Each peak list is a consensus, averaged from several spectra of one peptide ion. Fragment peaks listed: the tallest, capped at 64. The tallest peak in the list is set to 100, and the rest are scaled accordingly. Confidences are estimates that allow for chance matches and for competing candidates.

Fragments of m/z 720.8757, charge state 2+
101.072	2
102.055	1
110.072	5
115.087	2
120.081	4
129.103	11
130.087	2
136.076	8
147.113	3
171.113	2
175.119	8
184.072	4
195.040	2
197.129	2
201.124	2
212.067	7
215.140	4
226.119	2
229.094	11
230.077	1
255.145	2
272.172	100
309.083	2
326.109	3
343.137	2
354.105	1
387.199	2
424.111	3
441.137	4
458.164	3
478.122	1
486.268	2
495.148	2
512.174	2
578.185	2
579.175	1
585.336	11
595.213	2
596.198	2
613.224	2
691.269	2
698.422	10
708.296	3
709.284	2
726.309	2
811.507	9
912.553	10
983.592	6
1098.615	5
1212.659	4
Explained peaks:
- 175.119: y1 +R
- 272.172: y2 +P
- 387.199: y3 +D
- 486.268: y4 +V
- 585.336: y5 +V
- 698.422: y6 +I
- 811.507: y7 +L
- 912.553: y8 +T
- 983.592: y9 +A
- 1098.615: y10 +D
- 1212.659: y11 +N
- 229.094: b2 +NN
- 343.137: b3 +N
- 458.164: b4 +D
- 255.145: y2-NH3
- 212.067: b2-NH3
- 326.109: b3-NH3
- 441.137: b4-NH3
- 512.174: b5-NH3
- 613.224: b6-NH3
- 726.309: b7-NH3
- 197.129: int(TL-H2O)
- 215.140: int(TL)
- 230.077: int(ND)
Possible identities:
- NNNDATLIVVDPR | 99%
Matched intensity: 73% | Cleavages seen: 11 of 12 | Protein match: Formate dehydrogenase, nitrate-inducible, major subunit (fdnG, P24183) | Protein positions: 249-261 | Order not shown by the fragments: none

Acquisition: Taxon: Escherichia coli. Peptides were fragmented with HCD.